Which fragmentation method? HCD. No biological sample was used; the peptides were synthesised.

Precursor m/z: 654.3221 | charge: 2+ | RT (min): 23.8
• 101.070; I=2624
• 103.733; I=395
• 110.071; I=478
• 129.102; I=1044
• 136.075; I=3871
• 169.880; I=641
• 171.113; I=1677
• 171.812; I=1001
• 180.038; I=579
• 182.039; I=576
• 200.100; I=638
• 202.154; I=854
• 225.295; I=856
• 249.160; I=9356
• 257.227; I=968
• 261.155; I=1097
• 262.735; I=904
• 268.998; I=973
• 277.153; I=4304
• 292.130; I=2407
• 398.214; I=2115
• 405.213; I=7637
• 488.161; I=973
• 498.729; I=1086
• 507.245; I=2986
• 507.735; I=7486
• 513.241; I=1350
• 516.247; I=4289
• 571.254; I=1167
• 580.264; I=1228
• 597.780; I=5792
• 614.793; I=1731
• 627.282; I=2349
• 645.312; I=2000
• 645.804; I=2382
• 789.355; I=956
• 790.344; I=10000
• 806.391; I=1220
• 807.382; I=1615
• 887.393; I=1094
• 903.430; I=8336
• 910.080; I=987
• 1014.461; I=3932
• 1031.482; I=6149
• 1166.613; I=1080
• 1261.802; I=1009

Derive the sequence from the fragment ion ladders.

The 2+ precursor ion, m/z 654.3221, has neutral mass 1306.630 Da.

y ladder as read from the C-terminus, with water plus a proton (19.018) as the base:
y2 261.155: +242.137 = a mass that would fit E + L/I, or K + N
y3 398.214: +137.059 = H
y4 513.241: +115.027 = D
y5 627.282: +114.041 = N
y6 790.344: +163.062 = Y
y7 903.430: +113.086 = L/I
y8 1031.482: +128.052 = Q
End of the y ladder to MH+: 276.15 = a mass that would fit L/I + Y

Starting from a proton (1.007), the b series reads from the N-terminus:
b2 277.153: +276.146 = a mass that would fit L/I + Y
b3 405.213: +128.060 = Q

That gives <276.146>QLYNDH<242.137>; these steps do not settle the rest. Leu and Ile weigh the same, so both are written L.

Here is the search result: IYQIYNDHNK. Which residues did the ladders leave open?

Gap 276.146 -> IY (276.147)
Gap 242.137 -> NK (242.138)
Peptide mass: 1306.631 Da (calculated).

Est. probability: 99%
Assignments:
y2: 261.155
y3: 398.214
y4: 513.241
y5: 627.282
y6: 790.344
y7: 903.430
y8: 1031.482
y8^2: 516.247
y9^2: 597.780
b2: 277.153
b3: 405.213
y1-18: 129.102
y8-17: 1014.461
y8-18^2: 507.245
y8-17^2: 507.735
a2: 249.160
precursor-18^2: 645.312
precursor-17^2: 645.804
YQ internal: 292.130
imm. Q: 101.070
imm. H: 110.071
imm. Y: 136.075